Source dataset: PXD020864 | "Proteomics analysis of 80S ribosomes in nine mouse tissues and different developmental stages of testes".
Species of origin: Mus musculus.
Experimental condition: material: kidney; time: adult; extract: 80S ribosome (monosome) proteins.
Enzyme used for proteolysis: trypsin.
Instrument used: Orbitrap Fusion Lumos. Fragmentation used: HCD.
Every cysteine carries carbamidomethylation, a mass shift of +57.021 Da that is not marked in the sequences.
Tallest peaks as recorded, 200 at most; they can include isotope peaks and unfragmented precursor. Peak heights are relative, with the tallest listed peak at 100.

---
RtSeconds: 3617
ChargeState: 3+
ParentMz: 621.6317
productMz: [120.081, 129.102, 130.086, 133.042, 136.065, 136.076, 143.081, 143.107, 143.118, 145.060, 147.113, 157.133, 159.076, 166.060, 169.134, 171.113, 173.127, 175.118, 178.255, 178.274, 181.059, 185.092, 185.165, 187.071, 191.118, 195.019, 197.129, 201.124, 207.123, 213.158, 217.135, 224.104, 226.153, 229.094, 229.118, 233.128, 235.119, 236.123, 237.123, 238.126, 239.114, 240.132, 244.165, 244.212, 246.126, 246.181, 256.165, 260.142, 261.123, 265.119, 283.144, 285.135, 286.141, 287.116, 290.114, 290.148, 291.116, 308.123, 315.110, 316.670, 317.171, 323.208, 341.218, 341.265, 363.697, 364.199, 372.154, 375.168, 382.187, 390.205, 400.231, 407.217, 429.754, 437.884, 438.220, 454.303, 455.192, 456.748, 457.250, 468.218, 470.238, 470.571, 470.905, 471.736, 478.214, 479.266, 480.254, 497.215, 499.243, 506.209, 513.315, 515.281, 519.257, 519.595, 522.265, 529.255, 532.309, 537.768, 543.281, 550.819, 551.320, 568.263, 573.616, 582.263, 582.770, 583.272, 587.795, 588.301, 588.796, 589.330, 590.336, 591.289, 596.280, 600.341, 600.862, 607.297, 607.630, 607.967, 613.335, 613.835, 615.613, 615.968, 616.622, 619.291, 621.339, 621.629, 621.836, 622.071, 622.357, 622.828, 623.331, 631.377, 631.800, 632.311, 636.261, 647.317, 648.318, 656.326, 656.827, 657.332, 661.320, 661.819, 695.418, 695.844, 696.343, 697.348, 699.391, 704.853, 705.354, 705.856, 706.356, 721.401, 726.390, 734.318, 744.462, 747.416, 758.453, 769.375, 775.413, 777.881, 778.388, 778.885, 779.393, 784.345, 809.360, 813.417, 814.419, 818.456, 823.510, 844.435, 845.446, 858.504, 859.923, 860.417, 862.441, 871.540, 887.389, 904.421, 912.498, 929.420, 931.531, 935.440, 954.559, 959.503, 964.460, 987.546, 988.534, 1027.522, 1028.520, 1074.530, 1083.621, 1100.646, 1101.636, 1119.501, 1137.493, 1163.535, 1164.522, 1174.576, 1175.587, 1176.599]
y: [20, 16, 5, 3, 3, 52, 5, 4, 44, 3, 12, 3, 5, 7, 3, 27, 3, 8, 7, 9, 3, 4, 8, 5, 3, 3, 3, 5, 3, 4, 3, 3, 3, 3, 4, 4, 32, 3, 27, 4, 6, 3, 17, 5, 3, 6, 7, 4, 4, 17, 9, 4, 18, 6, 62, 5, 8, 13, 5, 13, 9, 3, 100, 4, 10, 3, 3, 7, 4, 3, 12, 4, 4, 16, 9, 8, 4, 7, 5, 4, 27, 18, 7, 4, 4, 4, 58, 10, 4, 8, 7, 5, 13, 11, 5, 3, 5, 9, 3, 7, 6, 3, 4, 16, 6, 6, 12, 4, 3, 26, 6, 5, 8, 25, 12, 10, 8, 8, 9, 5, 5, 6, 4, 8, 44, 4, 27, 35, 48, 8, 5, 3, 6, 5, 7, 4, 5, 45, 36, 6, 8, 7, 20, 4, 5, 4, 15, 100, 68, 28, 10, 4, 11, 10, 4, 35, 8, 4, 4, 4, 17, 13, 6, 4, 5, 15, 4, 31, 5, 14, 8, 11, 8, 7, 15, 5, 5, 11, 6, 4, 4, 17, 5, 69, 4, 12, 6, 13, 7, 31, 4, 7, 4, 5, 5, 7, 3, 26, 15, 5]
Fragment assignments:
m/z 147.113: y1
m/z 246.181: y2
m/z 532.309: y5
m/z 589.330: y6
m/z 726.390: y7
m/z 363.697: y7++
m/z 813.417: y8
m/z 407.217: y8++
m/z 912.498: y9
m/z 456.748: y9++
m/z 1027.522: y10
m/z 1174.576: y11
m/z 587.795: y11++
m/z 656.326: y12++
m/z 704.853: y13++
m/z 470.238: y13+++
m/z 778.388: y14++
m/z 519.257: y14+++
m/z 859.923: y15++
m/z 573.616: y15+++
m/z 145.060: b1
m/z 308.123: b2
m/z 455.192: b3
m/z 1137.493: b9
m/z 809.360: b14++
m/z 129.102: y1-H2O
m/z 130.086: y1-NH3
m/z 515.281: y5-NH3
m/z 647.317: y12-H2O++
m/z 695.844: y13-H2O++
m/z 696.343: y13-NH3++
m/z 769.375: y14-H2O++
m/z 290.114: b2-H2O
m/z 1119.501: b9-H2O
m/z 621.629: parent+++
m/z 382.187: internal FPH
m/z 497.215: internal PHFD
m/z 529.255: internal FPHF
m/z 596.280: internal PHFDV
m/z 120.081: F immonium
m/z 136.076: Y immonium
m/z 291.116: b2-H2O iso1
m/z 364.199: y7++ iso1
m/z 457.250: y9++ iso1
m/z 470.571: y13+++ iso1
m/z 470.905: y13+++ iso2
m/z 519.595: y14+++ iso1
m/z 588.301: y11++ iso1
m/z 590.336: y6 iso1
m/z 656.827: y12++ iso1
m/z 657.332: y12++ iso2
m/z 705.354: y13++ iso1
m/z 705.856: y13++ iso2
m/z 706.356: y13++ iso3
m/z 778.885: y14++ iso1
m/z 779.393: y14++ iso2
m/z 814.419: y8 iso1
m/z 860.417: y15++ iso1
m/z 1028.520: y10 iso1
m/z 1175.587: y11 iso1
m/z 1176.599: y11 iso2
Candidates, best first:
#1 (+43.01)-TYFPHFDVSHGSAQVK [85%]
PTMs: carbamylation on the N-terminus; Molecular formula: C85H119N23O25; Error: -0.8 ppm; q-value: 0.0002; Observed mass: 1861.873 Da; Stretches of unproven order: S12-Q14